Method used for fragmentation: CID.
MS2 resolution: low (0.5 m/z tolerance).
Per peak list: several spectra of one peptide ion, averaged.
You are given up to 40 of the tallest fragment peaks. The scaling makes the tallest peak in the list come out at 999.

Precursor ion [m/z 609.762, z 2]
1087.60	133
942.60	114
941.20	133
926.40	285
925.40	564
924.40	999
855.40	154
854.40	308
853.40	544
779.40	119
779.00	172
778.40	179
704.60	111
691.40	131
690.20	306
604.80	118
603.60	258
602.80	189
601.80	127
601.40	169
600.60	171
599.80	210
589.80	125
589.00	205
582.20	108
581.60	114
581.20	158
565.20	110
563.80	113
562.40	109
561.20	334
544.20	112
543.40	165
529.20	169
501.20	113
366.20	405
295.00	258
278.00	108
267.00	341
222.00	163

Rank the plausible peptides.
#1 MYAYEPADMK | high, 99%

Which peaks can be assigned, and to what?
924.40	y8
925.40	y8 M+1
853.40	y7
366.20	b3
267.00	a2
561.20	y5
854.40	y7 M+1
690.20	y6
295.00	b2
529.20	b4
941.20	b8
1087.60	y9
501.20	a4
278.00	y2

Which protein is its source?
Anterior gradient protein 2 homolog (agr2, Q5RZ65), residues 145 to 154.

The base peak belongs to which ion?
m/z 924.40 is labelled y8, which refers to the last 8 residues (AYEPADMK), charge 1+.